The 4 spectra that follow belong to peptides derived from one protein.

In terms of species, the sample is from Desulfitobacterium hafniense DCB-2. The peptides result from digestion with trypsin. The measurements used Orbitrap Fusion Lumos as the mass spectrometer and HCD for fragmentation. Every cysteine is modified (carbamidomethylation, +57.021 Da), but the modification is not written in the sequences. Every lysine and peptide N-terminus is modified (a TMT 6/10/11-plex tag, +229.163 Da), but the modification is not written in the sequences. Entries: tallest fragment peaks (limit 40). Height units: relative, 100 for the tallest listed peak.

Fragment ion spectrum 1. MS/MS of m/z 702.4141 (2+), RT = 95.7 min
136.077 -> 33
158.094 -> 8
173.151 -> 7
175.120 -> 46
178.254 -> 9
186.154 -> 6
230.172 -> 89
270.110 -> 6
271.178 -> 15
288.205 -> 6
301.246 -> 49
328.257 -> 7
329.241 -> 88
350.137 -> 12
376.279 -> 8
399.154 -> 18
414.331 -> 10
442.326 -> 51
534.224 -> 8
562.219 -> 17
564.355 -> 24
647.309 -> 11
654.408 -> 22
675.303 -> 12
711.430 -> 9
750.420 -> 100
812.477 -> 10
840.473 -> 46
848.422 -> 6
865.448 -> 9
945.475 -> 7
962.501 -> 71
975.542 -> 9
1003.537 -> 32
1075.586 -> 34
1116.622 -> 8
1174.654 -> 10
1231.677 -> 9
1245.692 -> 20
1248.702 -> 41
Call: VIPDGEYILR (99%)
Assigned peaks:
- imm(Y), 136.077
- y1-NH3, 158.094
- y1, 175.120
- cleaved tag, 230.172
- int(PDG), 270.110
- y2-NH3, 271.178
- y2, 288.205
- a1, 301.246
- b1, 329.241
- int(GEY), 350.137
- int(PDGE), 399.154
- a2, 414.331
- b2, 442.326
- int(PDGEY), 562.219
- y4, 564.355
- b4, 654.408
- int(PDGEYI), 675.303
- b5, 711.430
- y6, 750.420
- a6, 812.477
- b6, 840.473
- y7-NH3, 848.422
- y7, 865.448
- y8-NH3, 945.475
- y8, 962.501
- a7, 975.542
- b7, 1003.537
- y9, 1075.586
- b8, 1116.622

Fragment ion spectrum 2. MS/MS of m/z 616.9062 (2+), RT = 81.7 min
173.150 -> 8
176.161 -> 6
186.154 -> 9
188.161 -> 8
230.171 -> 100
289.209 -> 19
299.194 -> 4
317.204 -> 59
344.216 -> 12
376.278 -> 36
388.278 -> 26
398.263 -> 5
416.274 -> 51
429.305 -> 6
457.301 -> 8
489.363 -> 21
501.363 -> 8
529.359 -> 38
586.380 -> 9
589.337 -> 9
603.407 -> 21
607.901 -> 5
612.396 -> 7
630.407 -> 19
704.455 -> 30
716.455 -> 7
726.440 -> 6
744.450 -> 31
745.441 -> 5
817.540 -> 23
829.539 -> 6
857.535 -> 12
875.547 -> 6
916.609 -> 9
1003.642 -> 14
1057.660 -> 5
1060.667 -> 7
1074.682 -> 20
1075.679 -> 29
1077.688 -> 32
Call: SVLTNLK (99%)
Assigned peaks:
- cleaved tag, 230.171
- a1, 289.209
- b1, 317.204
- y4-NH3++, 344.216
- y1, 376.278
- a2, 388.278
- b2-H2O, 398.263
- b2, 416.274
- y2, 489.363
- a3, 501.363
- b3, 529.359
- y3-NH3, 586.380
- y3, 603.407
- precursor-H2O++, 607.901
- b4-H2O, 612.396
- b4, 630.407
- y4, 704.455
- a5, 716.455
- b5-H2O, 726.440
- b5, 744.450
- y5, 817.540
- a6, 829.539
- b6, 857.535
- y6, 916.609

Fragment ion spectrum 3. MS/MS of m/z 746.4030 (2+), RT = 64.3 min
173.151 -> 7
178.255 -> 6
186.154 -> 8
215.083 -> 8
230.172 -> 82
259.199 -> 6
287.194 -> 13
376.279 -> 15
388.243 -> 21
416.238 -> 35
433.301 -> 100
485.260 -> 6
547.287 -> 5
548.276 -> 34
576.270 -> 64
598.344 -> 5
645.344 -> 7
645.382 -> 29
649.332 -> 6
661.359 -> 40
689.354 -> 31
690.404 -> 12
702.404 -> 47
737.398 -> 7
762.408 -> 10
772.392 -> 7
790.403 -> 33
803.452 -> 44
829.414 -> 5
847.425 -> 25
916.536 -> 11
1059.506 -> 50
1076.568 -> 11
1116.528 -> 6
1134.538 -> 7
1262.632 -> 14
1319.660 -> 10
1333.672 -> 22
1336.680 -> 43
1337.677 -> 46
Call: GECITGPDGK (99%)
Assigned peaks:
- cleaved tag, 230.172
- a1, 259.199
- b1, 287.194
- y1, 376.279
- a2, 388.243
- b2, 416.238
- y2, 433.301
- a3, 548.276
- b3, 576.270
- y4, 645.382
- a4, 661.359
- b4, 689.354
- y5, 702.404
- precursor-H2O++, 737.398
- a5, 762.408
- b5-H2O, 772.392
- b5, 790.403
- y6, 803.452
- b6-H2O, 829.414
- b6, 847.425
- y7, 916.536
- b8, 1059.506
- y8, 1076.568
- b9, 1116.528

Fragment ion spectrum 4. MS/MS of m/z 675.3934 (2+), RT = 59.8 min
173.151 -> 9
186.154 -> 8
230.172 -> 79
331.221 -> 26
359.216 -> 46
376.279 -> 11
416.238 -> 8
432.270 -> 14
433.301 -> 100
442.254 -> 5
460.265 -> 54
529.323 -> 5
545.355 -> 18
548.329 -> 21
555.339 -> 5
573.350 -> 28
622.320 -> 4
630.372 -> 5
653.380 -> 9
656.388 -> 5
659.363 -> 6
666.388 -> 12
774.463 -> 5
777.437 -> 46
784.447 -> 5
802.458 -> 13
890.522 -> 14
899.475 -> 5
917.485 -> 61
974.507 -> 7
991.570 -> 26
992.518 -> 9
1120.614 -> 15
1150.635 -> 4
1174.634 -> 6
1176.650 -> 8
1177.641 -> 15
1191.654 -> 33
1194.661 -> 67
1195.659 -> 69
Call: ETITQDGK (99%)
Assigned peaks:
- cleaved tag, 230.172
- a1, 331.221
- b1, 359.216
- y1, 376.279
- a2, 432.270
- y2, 433.301
- b2-H2O, 442.254
- b2, 460.265
- a3, 545.355
- y3, 548.329
- b3-H2O, 555.339
- b3, 573.350
- b4-H2O, 656.388
- y4-NH3, 659.363
- precursor-H2O++, 666.388
- a5, 774.463
- y5, 777.437
- b5-H2O, 784.447
- b5, 802.458
- y6, 890.522
- b6-H2O, 899.475
- b6, 917.485
- b7, 974.507
- y7, 991.570

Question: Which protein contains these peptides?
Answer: LPXTG-motif cell wall anchor domain protein (Dhaf_4303, B8FUN8).